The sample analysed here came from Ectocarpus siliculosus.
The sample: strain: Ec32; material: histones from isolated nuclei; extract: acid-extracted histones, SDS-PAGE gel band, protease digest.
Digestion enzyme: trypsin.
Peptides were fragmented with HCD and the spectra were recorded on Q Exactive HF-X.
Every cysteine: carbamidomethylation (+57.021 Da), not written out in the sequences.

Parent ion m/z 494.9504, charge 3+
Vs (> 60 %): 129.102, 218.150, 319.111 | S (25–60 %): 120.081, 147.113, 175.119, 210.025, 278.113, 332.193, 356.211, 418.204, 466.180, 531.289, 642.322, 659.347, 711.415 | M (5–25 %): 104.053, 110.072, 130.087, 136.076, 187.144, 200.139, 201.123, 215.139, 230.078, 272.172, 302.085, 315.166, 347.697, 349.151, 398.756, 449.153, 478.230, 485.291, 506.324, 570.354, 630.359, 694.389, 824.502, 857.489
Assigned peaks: y1+ +R (175.119), y3+ +QD (418.204), y4+ +L (531.289), y5+ +Q (659.347), b6+ (711.415), b6++ (356.211), b7+ +I (824.502), y5-NH3+ (642.322), b6-NH3+ (694.389), b6-NH3++ (347.697)
Candidates, best first: {"KRPTLDIQLQDR": "highly likely, 90%"}
Mods: none
Theoretical neutral mass: 1481.8314 Da
Precursor error: -1.4 ppm
Intensity explained: 28%
Backbone bonds with an ion: 5 of 11
From protein: Uncharacterized protein (Esi_0043_0110, D8LN65)
Protein positions: 258-269
Species: Ectocarpus siliculosus
Residues whose order the peaks leave open: K1-D6, Q10-D11